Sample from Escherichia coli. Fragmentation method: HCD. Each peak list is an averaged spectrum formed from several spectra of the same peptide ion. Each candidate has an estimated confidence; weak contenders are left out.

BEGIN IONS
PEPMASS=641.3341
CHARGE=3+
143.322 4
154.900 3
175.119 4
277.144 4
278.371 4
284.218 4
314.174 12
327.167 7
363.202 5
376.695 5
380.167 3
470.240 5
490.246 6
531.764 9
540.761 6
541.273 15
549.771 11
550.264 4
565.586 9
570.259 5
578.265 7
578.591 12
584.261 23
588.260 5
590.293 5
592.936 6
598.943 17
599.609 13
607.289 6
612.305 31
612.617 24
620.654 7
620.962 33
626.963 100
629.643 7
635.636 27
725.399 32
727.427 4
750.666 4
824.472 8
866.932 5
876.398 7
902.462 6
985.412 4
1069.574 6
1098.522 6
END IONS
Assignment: KSWHNVTGSTVIAAHEGK
Match confidence: very likely
Alternatives: nothing close
Mods: none
Formula: C84H132N26O26
Theoretical neutral mass: 1920.9806 Da
Explained intensity: 29%
Protein match: Alkaline phosphatase isozyme conversion protein (iap, P10423)
Order not shown by the fragments: K1-N5, G8-T10, H15-K18
What each peak is: y_4 (470.240); y_5 (541.273); y_6 (612.305); y_7 (725.399); y_7^2 (363.202); y_8 (824.472); y_11 (1069.574); b_5^2 (327.167); b_6^2 (376.695); b_10 (1098.522); b_10^2 (549.771); b_9-18^2 (490.246); b_10-18^2 (540.761); b_11-18^2 (590.293); b_10^2 iso1 (550.264)